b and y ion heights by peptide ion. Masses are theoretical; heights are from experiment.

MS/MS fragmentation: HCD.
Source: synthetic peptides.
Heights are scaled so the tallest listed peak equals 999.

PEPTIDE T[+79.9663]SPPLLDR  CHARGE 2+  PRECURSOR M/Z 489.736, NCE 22
(355.713,999) = y6^2+; (613.367,230) = y5; (710.420,210) = y6; (797.452,100) = y7; (399.229,40) = y7^2+; (175.119,20) = y1; (307.187,10) = y5^2+; (403.230,10) = y3

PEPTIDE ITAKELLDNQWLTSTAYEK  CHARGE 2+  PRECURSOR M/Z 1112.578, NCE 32
(799.383,999) = y7; (543.314,909) = b5; (656.398,789) = b6; (698.336,729) = y6; (439.219,649) = y3; (912.467,599) = y8; (510.256,490) = y4; (1098.547,490) = y9;
(769.482,480) = b7; (611.304,430) = y5; (884.509,400) = b8; (1455.675,380) = y12; (276.155,370) = y2; (1340.648,360) = y11; (414.271,340) = b4; (1568.759,260) = y13;
(147.113,250) = y1; (215.139,220) = b2; (1126.610,200) = b10; (969.994,180) = y16^2+; (1005.513,160) = y17^2+; (1226.605,140) = y10; (1681.843,130) = y14; (998.552,120) = b9;
(1056.036,100) = y18^2+; (1312.690,70) = b11; (1039.526,40) = b18^2+; (1810.886,40) = y15; (1425.774,30) = b12

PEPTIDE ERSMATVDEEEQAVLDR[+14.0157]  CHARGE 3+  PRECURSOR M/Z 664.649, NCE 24
(587.351,999) = y5; (516.314,979) = y4; (417.246,859) = y3; (715.410,729) = y6; (775.377,569) = b7; (844.452,470) = y7; (738.817,430) = b13^2+; (890.404,400) = b8;
(1019.446,350) = b9; (304.162,340) = y2; (676.308,330) = b6; (1148.489,320) = b10; (703.299,290) = b12^2+; (639.269,280) = b11^2+; (574.748,250) = b10^2+; (575.261,250) = b5;
(1277.531,210) = b11; (510.227,160) = b9^2+; (973.495,150) = y8; (189.135,140) = y1; (445.705,130) = b8^2+; (1217.564,120) = y10; (358.208,110) = y6^2+; (788.351,100) = b14^2+;
(422.730,70) = y7^2+; (1102.537,70) = y9; (504.223,50) = b4; (609.286,50) = y10^2+; (286.151,30) = b2; (338.658,20) = b6^2+; (902.407,20) = b16^2+; (487.251,10) = y8^2+

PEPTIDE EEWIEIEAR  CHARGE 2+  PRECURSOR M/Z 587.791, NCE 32
(617.325,999) = y5; (730.409,549) = y6; (916.489,390) = y7; (488.283,320) = y4; (246.156,210) = y2; (259.092,170) = b2; (375.199,160) = y3; (445.172,80) = b3;
(175.119,70) = y1; (458.748,20) = y7^2+; (558.256,10) = b4

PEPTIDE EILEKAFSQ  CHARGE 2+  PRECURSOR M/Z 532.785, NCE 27
(822.436,999) = y7; (243.134,460) = b2; (709.352,410) = y6; (580.309,270) = y5; (411.721,150) = y7^2+; (381.177,40) = y3; (356.218,30) = b3; (485.261,30) = b4

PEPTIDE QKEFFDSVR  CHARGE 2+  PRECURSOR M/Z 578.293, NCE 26
(899.426,999) = y7; (770.383,629) = y6; (623.315,529) = y5; (361.219,320) = y3; (476.246,300) = y4; (514.264,170) = y8^2+; (175.119,120) = y1; (386.203,110) = b3;
(257.161,50) = b2; (274.187,30) = y2; (795.367,30) = b6; (882.399,30) = b7; (533.272,10) = b4; (1027.521,10) = y8

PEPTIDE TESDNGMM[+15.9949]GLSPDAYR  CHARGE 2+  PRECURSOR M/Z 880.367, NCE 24
(708.331,999) = y6; (621.299,799) = y5; (878.437,559) = y8; (1025.472,340) = y9; (1213.534,210) = y11; (231.098,190) = b2; (765.322,170) = y14^2+; (409.219,160) = y3;
(175.119,130) = y1; (338.182,120) = y2; (1156.513,120) = y10; (821.415,100) = y7; (1052.402,100) = b10; (1529.636,90) = y14; (547.199,80) = b5; (1139.434,80) = b11;
(433.157,60) = b4; (318.130,50) = b3; (664.292,50) = y12^2+; (882.297,50) = b8; (1327.577,50) = y12; (524.246,40) = y4; (735.261,40) = b7; (1442.604,40) = y13;
(604.221,30) = b6; (721.806,30) = y13^2+; (939.318,20) = b9; (1422.551,20) = b14

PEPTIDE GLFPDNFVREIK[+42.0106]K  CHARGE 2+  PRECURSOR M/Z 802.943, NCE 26
(644.356,999) = y10^2+; (717.891,430) = y11^2+; (1287.706,330) = y10; (1288.668,200) = b11; (317.218,140) = y2; (538.317,110) = y8^2+; (318.181,80) = b3; (1075.626,60) = y8;
(147.113,50) = y1; (171.113,50) = b2; (715.446,50) = y5; (729.891,50) = b12^2+; (1458.774,50) = b12; (814.515,40) = y6; (1175.584,30) = b10; (1190.653,30) = y9;
(430.302,20) = y3; (774.433,20) = y12^2+; (961.583,20) = y7; (1434.774,20) = y11; (530.261,10) = b5; (791.372,10) = b7; (1046.542,10) = b9

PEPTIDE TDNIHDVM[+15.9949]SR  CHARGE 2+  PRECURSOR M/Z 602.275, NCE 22
(760.341,999) = y6; (494.237,919) = y8^2+; (623.282,480) = y5; (331.125,380) = b3; (581.268,320) = b5; (444.209,240) = b4; (380.674,230) = y6^2+; (696.295,150) = b6;
(508.255,130) = y4; (409.186,120) = y3; (551.751,100) = y9^2+; (873.425,100) = y7; (437.216,80) = y7^2+; (262.151,70) = y2; (217.082,60) = b2; (795.363,60) = b7;
(942.399,50) = b8; (1029.431,40) = b9

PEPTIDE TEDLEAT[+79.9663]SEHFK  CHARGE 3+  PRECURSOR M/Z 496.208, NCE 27
(231.098,999) = b2; (628.763,579) = y10^2+; (147.113,330) = y1; (571.250,330) = y9^2+; (346.124,320) = b3; (647.315,320) = y5; (294.181,250) = y2; (899.366,250) = y7;
(431.240,210) = y3; (459.209,170) = b4; (588.251,170) = b5; (560.283,160) = y4; (1028.408,120) = y8; (514.708,110) = y8^2+; (828.329,90) = y6; (324.161,60) = y5^2+